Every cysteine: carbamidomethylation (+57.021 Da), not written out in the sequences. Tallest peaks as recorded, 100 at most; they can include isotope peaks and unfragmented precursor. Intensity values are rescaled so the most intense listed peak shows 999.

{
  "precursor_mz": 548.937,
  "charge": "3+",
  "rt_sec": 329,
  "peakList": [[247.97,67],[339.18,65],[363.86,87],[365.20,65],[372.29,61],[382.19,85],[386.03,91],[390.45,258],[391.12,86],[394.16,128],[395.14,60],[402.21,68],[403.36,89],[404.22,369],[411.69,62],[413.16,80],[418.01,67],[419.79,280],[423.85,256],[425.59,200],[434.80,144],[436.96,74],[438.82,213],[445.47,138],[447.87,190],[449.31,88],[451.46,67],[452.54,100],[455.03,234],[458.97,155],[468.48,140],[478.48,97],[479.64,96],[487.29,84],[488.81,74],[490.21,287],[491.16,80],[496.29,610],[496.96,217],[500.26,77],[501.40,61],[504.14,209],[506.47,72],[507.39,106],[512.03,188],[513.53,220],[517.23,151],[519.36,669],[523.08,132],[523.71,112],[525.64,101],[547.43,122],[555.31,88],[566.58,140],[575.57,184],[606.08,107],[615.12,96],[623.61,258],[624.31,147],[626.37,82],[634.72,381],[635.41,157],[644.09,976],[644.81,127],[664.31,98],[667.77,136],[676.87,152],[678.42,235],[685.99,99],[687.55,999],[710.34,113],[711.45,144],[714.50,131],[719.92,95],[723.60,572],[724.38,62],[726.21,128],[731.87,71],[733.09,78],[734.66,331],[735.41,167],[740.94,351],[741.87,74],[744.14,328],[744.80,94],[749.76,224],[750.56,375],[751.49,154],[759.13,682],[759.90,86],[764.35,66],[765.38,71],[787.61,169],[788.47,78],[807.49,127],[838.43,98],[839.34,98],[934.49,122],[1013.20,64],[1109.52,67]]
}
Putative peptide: ASLSHSSHSSQSSSKK (99%)
Chemical formula: C65H109N23O27 | Calculated monoisotopic mass: 1643.7863 Da | Intensity explained: 31% | Backbone bonds with an ion: 12 of 15 | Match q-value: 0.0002 | Residues whose order the peaks leave open: S6-H8
Ions assigned: 449.31: y4; 664.31: y6 +QS; 838.43: y8 +SS; 419.79: y8^2; 575.57: y11^2 +SSH; 644.09: y12^2 +H; 687.55: y13^2 +S; 744.14: y14^2 +L; 787.61: y15^2 +S; 496.29: b5; 807.49: b8 +SSH; 404.22: b8^2; 447.87: b9^2 +S; 1109.52: b11 +SQ; 685.99: b14^2 +SSS; 749.76: b15^2 +K; 740.94: b15-H2O^2; 555.31: b11^2 or a6

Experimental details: The study covers Mus musculus and Rattus norvegicus. The sample: material: brain membrane fraction; treatment: affinity purification with anti-NRX1-3; method: Orbitrap Elite, CID top10. Proteins were digested with trypsin. Fragmentation was done with CID. Fragment m/z values are accurate only to about 0.5.